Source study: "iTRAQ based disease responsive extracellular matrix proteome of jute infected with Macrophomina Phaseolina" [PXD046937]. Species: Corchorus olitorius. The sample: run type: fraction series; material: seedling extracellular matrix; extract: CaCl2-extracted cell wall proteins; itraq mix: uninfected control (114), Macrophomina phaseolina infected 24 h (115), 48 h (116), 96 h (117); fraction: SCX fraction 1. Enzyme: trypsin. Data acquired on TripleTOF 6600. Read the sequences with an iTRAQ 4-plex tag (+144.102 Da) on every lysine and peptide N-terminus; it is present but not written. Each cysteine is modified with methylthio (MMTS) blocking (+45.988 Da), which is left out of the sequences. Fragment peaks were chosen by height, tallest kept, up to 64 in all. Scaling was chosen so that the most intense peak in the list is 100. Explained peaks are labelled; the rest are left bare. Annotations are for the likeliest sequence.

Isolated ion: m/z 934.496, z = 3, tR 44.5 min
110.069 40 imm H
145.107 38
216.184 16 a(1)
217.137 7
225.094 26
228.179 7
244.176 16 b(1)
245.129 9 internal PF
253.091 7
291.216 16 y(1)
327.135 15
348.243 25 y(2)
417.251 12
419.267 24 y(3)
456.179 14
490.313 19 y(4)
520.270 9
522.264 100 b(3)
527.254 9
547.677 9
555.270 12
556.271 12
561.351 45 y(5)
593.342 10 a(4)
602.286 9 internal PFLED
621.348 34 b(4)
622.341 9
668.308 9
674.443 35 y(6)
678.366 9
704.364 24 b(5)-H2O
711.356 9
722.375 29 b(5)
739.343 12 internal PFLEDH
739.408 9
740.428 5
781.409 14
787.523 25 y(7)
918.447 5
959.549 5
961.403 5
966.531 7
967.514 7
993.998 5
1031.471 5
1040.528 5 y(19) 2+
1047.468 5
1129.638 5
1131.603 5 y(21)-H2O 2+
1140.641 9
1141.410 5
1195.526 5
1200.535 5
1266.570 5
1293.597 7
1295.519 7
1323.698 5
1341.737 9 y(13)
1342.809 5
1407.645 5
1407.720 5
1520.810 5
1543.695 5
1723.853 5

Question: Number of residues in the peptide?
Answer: Number of residues: 24.

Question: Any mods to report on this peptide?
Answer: None.

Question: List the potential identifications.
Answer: {"VYDVTPFLEDHPGGDEVLLAAAGK": 0.99}

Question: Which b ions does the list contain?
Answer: b1, b3, b4 and b5.

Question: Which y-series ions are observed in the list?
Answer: y1, y2, y3, y4, y5, y6, y7, y13 and y19.

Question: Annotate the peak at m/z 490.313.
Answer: Ion y(4) is the peak at m/z 490.313: the last 4 residues (AAGK), charge 1+.